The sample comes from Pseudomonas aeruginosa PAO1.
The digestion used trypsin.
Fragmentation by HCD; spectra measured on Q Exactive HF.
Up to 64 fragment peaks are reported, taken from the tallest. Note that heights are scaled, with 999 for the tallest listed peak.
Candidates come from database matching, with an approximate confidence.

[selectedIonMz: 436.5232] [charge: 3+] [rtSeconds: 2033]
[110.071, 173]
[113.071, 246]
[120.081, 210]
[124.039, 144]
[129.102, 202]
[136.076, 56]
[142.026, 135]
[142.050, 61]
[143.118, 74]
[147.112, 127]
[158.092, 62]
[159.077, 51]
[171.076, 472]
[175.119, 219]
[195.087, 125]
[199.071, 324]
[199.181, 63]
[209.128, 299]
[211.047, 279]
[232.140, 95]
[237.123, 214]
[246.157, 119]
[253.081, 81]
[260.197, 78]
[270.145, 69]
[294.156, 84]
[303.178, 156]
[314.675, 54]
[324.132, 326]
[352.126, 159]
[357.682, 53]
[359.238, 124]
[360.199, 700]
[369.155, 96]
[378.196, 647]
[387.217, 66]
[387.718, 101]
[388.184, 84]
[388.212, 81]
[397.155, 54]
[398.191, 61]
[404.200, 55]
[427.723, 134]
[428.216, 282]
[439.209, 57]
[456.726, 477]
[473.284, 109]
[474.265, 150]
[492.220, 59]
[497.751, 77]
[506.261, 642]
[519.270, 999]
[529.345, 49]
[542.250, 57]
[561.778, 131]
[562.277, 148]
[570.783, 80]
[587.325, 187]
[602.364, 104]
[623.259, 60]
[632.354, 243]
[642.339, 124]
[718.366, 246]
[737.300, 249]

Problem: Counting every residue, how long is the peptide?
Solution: 12 residues long.

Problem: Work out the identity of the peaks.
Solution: 110.071 -> H immonium | 158.092 -> y1-NH3+ | 175.119 -> y1+ | 199.071 -> b2-H3PO4+ | 232.140 -> y2+ | 294.156 -> VGH internal | 303.178 -> y3+ | 360.199 -> y4+ | 369.155 -> b7-H3PO4++ | 428.216 -> y8++ | 456.726 -> y9++ | 473.284 -> y5+ | 492.220 -> b5-H3PO4+ | 497.751 -> y10-NH3++ | 506.261 -> y10++ | 561.778 -> y11-H2O++ | 562.277 -> y11-H2O++ isotope | 570.783 -> y11++ | 587.325 -> y6+ | 623.259 -> b6-H3PO4+ | 718.366 -> y7+ | 737.300 -> b7-H3PO4+

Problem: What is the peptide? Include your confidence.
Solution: S[Phospho]EVGHMNLGAGR
Certainty: almost certain

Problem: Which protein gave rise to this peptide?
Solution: 2,3-bisphosphoglycerate-independent phosphoglycerate mutase (gpmI, Q9HU53), residues 64 to 75.

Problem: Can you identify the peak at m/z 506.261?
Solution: Identity of m/z 506.261: y10++ - the last 10 residues (VGHMNLGAGR), charge 2+.